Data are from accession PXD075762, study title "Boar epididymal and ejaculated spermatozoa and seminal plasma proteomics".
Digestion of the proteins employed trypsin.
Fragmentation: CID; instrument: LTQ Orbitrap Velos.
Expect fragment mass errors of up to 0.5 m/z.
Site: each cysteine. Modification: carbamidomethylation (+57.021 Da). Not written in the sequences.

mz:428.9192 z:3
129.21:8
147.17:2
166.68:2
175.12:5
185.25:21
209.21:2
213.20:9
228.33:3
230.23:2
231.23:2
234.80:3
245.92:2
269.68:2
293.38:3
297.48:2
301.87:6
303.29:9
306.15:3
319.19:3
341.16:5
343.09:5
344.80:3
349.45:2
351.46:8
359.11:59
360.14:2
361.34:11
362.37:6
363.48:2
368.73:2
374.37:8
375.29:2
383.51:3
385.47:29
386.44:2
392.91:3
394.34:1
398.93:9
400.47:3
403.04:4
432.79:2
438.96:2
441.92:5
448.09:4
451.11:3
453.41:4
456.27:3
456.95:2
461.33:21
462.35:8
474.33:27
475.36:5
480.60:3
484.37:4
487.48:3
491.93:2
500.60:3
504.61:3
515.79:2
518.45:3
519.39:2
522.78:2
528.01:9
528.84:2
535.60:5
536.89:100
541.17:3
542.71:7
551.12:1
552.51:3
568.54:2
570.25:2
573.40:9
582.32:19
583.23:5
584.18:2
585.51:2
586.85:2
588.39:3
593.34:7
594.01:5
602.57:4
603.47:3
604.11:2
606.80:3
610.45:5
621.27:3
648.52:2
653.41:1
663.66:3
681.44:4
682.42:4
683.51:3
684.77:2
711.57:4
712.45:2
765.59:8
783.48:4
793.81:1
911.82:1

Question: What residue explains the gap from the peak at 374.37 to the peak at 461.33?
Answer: A difference of 86.96 is observed; it matches serine (S), residue mass 87.03.

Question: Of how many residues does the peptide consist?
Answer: 11 residues in total.

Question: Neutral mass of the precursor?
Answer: The value is 1283.736 Da, the product of (m/z − 1.00728) and 3.

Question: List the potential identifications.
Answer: {"VIIRDNLSAQR": "98%"}

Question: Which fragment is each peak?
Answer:
  175.12 y1+
  303.29 y2+
  374.37 y3+
  461.33 y4+
  536.89 y9++
  213.20 b2+
  711.57 b6+
  528.01 y9-H2O++
  185.25 a2+
  375.29 y3+ M+1
  462.35 y4+ M+1
  712.45 b6+ M+1

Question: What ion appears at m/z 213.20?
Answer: The signal at m/z 213.20 is annotated b2+: the first 2 residues (VI), charge 1+.

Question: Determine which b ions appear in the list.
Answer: b2 and b6.

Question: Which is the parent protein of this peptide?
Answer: Uncharacterized protein (C14H5orf52, A0A8D1P610), residues 114 to 124 (other genes whose proteins hold it: 4).

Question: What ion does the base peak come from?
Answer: That's y9++ at m/z 536.89, in other words the last 9 residues (IRDNLSAQR), charge 2+.